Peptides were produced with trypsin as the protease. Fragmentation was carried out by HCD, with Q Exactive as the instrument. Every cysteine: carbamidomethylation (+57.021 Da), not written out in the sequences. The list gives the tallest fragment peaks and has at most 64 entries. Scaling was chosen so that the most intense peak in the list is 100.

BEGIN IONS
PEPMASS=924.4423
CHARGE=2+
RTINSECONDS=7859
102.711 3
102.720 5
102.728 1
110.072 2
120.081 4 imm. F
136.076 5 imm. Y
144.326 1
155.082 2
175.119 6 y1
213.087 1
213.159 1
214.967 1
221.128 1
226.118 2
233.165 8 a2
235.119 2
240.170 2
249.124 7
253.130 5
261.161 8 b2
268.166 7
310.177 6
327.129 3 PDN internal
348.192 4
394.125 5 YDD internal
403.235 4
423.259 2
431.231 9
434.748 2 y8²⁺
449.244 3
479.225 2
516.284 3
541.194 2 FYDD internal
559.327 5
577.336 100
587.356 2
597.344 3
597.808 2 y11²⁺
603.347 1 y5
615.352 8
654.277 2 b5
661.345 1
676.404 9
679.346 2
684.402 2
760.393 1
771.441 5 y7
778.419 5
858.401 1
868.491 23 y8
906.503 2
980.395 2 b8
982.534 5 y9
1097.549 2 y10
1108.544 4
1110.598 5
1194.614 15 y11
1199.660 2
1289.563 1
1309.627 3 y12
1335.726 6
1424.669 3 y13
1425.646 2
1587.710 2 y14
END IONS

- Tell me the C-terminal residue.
  Residue: arginine (R).

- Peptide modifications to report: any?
  No modification to report.

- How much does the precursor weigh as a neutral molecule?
  Subtract 1.00728 from the m/z and multiply the result by 2: 1846.870 Da.

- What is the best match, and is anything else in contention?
  LFYDDPDNPPASEVLR (confidence 99%)

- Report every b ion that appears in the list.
  b2, b5 and b8.